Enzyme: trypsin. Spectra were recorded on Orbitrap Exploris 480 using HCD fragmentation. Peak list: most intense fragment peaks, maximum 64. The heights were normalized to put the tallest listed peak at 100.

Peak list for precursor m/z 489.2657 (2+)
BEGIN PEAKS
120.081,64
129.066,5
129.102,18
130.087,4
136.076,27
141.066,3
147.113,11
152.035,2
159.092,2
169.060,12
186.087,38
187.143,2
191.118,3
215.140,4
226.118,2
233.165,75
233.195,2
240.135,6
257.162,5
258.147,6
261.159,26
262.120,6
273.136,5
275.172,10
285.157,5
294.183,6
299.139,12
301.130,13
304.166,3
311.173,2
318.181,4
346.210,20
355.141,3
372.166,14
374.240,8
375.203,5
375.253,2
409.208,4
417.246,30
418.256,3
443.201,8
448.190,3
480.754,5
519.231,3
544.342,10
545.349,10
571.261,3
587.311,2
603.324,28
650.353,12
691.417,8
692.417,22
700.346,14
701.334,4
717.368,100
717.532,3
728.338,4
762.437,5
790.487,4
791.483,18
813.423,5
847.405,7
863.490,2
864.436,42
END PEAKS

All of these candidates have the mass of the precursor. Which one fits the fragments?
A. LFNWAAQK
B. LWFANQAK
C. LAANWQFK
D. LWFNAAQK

Choice A, LFNWAAQK. Ion types: b and y; matched: 9 for A, 3 for B, 3 for C and 5 for D.

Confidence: 99%
Fragment ions: 147.113 y1 +K; 275.172 y2 +Q; 346.210 y3 +A; 417.246 y4 +A; 603.324 y5 +W; 717.368 y6 +N; 864.436 y7 +F; 261.159 b2 +LF; 375.203 b3 +N; 129.102 y1-H2O; 130.087 y1-NH3; 257.162 y2-H2O; 258.147 y2-NH3; 700.346 y6-NH3; 847.405 y7-NH3; 233.165 a2; 480.754 precursor-NH3 2+; 262.120 internal-FN; 273.136 internal-NW-CO; 301.130 internal-NW; 372.166 internal-NWA; 443.201 internal-NWAA; 120.081 F immonium; 159.092 W immonium